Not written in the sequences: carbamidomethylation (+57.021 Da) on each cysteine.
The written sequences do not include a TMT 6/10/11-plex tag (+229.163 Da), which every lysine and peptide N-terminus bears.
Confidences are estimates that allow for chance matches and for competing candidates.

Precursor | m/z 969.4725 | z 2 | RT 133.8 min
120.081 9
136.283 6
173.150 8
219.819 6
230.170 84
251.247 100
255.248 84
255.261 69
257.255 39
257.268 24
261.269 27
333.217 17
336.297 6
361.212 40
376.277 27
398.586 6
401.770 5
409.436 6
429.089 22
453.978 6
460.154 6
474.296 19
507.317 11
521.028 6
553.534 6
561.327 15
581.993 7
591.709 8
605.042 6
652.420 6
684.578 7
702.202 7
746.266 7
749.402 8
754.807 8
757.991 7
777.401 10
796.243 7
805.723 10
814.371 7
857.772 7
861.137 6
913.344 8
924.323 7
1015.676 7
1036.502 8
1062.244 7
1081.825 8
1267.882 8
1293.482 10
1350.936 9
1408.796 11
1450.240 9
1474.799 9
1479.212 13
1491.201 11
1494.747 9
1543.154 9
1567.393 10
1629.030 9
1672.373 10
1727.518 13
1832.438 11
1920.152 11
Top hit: MISSENFDDYMK [99%]
Monoisotopic mass: 1936.9316 Da; Precursor error: -0.6 ppm; Intensity explained: 24%; Bond coverage: 6 of 11; Observed mass: 1936.930 Da; Order not shown by the fragments: S4-E5, N6-Y10
Annotation: 376.28 [y1], 507.32 [y2], 361.21 [b1], 474.30 [b2], 561.33 [b3], 777.40 [b5], 333.22 [a1], 120.08 [Imm-F], 230.17 [intact tag]

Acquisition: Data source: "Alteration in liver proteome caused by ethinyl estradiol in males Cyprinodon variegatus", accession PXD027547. The material is from Cyprinodon variegatus. Sample conditions: run type: fraction series; material: liver; sex: male; TMT mix: 5 ethinyl estradiol 100 ng/L pools and 5 solvent control (DMSO) pools; time: 7 days exposure. The peptides result from digestion with trypsin. Instrument | LTQ Orbitrap Elite.